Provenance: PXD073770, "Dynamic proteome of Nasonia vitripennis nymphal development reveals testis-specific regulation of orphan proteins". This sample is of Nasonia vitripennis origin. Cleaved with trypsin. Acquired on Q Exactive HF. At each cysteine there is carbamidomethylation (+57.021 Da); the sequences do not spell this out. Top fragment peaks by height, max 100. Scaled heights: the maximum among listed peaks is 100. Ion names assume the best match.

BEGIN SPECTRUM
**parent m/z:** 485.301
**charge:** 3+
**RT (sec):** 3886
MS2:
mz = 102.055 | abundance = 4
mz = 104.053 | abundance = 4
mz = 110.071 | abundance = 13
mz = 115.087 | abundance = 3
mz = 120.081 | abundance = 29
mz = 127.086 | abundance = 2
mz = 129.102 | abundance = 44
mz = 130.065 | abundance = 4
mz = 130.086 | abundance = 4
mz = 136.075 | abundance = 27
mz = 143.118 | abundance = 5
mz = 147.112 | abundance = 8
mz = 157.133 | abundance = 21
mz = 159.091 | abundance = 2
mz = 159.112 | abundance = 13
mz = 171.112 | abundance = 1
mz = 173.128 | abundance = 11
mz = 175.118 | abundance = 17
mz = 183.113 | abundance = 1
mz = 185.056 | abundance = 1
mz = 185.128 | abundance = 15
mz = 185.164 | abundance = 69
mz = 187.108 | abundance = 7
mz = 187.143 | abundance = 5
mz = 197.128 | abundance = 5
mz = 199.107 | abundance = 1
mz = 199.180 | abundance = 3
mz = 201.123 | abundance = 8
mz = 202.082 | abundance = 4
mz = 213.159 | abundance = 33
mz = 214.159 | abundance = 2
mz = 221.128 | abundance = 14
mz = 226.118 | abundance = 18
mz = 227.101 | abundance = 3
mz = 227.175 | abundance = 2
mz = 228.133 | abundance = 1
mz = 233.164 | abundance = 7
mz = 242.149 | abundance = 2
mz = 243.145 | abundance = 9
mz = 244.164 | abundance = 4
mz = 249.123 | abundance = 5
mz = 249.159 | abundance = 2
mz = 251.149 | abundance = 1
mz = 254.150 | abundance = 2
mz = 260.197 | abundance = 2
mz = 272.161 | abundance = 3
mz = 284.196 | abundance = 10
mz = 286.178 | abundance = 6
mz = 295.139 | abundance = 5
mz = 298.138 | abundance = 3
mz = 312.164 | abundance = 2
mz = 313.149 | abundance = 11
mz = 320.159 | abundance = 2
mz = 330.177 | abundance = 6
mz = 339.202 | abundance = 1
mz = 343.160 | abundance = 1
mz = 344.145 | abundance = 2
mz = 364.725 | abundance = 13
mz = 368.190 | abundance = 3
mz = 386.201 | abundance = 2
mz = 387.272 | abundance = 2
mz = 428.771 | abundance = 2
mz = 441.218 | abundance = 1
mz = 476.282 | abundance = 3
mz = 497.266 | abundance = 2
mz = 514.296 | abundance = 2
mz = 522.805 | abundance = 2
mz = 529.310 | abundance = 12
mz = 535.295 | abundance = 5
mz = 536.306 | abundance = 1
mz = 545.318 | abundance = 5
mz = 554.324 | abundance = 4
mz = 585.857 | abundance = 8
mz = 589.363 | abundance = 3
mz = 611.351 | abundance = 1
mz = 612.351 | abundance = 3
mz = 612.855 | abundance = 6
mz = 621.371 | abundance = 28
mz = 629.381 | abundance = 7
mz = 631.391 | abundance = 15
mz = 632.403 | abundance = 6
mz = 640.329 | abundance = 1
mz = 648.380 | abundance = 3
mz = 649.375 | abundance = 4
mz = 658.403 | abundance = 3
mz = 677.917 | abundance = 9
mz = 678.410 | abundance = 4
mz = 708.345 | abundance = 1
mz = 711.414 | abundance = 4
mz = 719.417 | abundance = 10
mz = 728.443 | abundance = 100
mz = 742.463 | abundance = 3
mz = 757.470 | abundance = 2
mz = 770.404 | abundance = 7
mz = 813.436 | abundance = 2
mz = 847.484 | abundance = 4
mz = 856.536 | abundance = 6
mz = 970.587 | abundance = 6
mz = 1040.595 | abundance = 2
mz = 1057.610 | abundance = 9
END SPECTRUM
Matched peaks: 120.081 is imm. F | 157.133 is internal LA-CO | 173.128 is internal LS-CO | 175.118 is y1 | 183.113 is internal LS-H2O | 185.128 is internal LA | 185.164 is a2 | 201.123 is internal LS | 202.082 is internal SN | 213.159 is b2 | 243.145 is internal NK | 254.150 is internal ALS-H2O | 272.161 is internal ALS | 284.196 is b3 | 312.164 is internal SNK-H2O | 330.177 is internal SNK | 364.725 is y6²⁺ | 386.201 is internal ALSN | 387.272 is y3 | 428.771 is y7²⁺ | 529.310 is y9²⁺ | 585.857 is y10²⁺ | 612.855 is y11-NH3²⁺ | 621.371 is y11²⁺ | 631.391 is y5 | 677.917 is y12²⁺ | 711.414 is y6-NH3 | 728.443 is y6 | 856.536 is y7 | 970.587 is y8 | 1040.595 is y9-NH3 | 1057.610 is y9
Peptide call: VLALSNKPPFLVR
ID confidence: near certain, 99%
Formula: C69H116N18O16
Calculated mass: 1452.8817 Da
Matched intensity: 57%
Cleavages seen: 10 of 12
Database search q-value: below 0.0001
Order taken from the database: P9-F10, L11-V12